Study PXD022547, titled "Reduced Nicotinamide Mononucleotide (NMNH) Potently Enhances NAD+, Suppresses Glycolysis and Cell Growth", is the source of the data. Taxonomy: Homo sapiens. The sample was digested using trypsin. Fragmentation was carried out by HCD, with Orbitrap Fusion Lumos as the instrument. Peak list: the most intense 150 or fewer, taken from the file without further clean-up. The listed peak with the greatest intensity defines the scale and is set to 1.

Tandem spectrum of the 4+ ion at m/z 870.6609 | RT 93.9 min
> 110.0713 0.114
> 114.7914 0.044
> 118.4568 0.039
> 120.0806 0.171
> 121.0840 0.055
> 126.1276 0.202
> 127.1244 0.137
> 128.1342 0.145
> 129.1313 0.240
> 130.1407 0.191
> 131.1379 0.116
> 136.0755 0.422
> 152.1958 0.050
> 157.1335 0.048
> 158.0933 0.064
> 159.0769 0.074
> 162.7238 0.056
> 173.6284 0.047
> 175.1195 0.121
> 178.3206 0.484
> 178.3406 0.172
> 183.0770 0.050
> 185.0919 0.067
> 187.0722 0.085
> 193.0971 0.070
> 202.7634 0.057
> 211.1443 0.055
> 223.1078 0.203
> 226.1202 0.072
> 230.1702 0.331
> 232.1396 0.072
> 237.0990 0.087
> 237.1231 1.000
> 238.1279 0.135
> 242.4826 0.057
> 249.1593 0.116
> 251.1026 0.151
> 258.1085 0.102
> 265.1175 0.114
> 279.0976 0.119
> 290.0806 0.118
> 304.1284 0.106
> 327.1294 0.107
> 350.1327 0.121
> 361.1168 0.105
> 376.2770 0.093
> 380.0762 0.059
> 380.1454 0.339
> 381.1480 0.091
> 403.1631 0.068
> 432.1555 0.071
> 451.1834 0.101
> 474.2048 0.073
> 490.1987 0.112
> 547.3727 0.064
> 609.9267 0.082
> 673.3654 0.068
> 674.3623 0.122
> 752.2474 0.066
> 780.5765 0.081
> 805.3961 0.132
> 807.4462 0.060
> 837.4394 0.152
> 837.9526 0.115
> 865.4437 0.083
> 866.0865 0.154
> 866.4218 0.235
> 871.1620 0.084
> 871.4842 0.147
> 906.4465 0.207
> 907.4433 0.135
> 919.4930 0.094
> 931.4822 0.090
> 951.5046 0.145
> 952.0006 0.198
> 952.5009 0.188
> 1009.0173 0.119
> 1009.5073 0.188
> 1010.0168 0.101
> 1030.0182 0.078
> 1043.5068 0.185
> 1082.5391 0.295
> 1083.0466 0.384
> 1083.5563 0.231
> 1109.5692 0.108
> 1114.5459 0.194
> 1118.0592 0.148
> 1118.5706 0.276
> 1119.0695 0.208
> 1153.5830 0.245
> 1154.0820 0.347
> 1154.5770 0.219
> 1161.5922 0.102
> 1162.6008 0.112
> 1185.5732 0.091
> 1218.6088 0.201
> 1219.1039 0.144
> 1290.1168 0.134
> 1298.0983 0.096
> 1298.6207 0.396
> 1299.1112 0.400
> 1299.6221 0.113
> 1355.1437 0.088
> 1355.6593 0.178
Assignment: TYDAASYIC(cam)EAAFDEVK(tmt)MAAHTMGNATVGR 0.99
PTMs: carbamidomethylation on C9 and a TMT 6/10/11-plex tag on K17
Elemental formula: C146[13C]4H232N39[15N]O49S3
Backbone bonds with an ion: 18 of 29
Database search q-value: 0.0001
Species: Homo sapiens
Order not fixed by the main ion series: T1-Y2, A5-I8, C9-E10, E15-V16, K17-M18, G24-V28
Fragment assignments: y1 at 175.12, y2 at 232.14, y7 at 674.36, y8 at 805.40, y9 at 906.45, y10 at 1043.51, y11 at 1114.55, y12 at 1185.57, y14++ at 837.44, y16++ at 951.50, y17++ at 1009.02, y18++ at 1082.54, y19++ at 1118.06, y20++ at 1153.58, y22++ at 1298.10, b2 at 265.12, b3 at 380.15, b4 at 451.18, y1-NH3 at 158.09, y13-H2O at 1298.62, y19-NH3++ at 1109.57, a2 at 237.12, internal-AS at 159.08, internal-DA at 187.07, internal-SY-CO at 223.11, internal-SY at 251.10, internal-DAA at 258.11, internal-YD at 279.10, internal-C(cam)E at 290.08, internal-YDA at 350.13, internal-C(cam)EA at 361.12, internal-IC(cam)E at 403.16, internal-C(cam)EAA at 432.16, internal-IC(cam)EA at 474.20, imm. H at 110.07, imm. F at 120.08, imm. Y at 136.08, whole tag at 230.17, tag reporter at 126.13, tag reporter at 127.12, tag reporter at 128.13, tag reporter at 129.13, tag reporter at 130.14, tag reporter at 131.14, a2 13C at 238.13, b3 13C at 381.15, y9 13C at 907.44, y16++ 13C at 952.00, y16++ 13C2 at 952.50, y18++ 13C at 1083.05, y18++ 13C2 at 1083.56, y19++ 13C at 1118.57, y19++ 13C2 at 1119.07, y20++ 13C at 1154.08, y20++ 13C2 at 1154.58, y13-H2O 13C at 1299.62